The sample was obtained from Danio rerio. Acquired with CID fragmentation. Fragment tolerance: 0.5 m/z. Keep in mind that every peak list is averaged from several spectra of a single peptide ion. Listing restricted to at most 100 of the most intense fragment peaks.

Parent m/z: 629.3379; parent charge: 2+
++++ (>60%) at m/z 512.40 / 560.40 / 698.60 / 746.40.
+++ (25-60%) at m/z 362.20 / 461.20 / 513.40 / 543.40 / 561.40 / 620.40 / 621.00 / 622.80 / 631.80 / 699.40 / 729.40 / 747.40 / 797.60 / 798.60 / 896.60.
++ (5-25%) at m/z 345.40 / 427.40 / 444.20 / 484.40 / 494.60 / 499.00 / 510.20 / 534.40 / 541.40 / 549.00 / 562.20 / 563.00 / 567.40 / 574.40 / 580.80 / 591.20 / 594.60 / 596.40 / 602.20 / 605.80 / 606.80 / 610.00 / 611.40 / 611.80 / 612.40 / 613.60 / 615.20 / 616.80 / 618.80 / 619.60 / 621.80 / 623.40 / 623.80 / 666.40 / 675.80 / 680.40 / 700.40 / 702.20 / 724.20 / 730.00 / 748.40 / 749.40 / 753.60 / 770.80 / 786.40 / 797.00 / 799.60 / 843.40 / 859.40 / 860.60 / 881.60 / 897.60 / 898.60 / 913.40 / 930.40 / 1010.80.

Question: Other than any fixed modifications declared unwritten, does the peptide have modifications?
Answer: No, there is none to report.

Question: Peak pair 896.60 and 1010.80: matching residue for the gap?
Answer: Gap of 114.20 observed, consistent with residue mass 114.04 for asparagine (N).

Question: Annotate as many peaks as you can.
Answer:
- y3 +NND, 362.20
- y4 +V, 461.20
- y5 +V, 560.40
- y7 +GE, 746.40
- y8 +I, 859.40
- y9 +A, 930.40
- b5, 512.40
- b7 +GE, 698.60
- b8 +V, 797.60
- b9 +V, 896.60
- b10 +N, 1010.80
- y4-NH3, 444.20
- b7-H2O, 680.40
- a5, 484.40
- a6, 541.40
- prec-H2O++, 620.40
- b5 13C, 513.40
- y5 13C, 561.40
- b7 13C, 699.40
- y7 13C, 747.40
- y8 13C, 860.60
- b9 13C, 897.60

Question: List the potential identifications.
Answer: LITAIGEVVNND
ID confidence: near certain, 99%
Alternative assignments: none found

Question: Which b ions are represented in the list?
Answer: b5, b7, b8, b9 and b10.

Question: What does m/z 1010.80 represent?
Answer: m/z 1010.80 represents b10, namely the first 10 residues (LITAIGEVVN), charge 1+.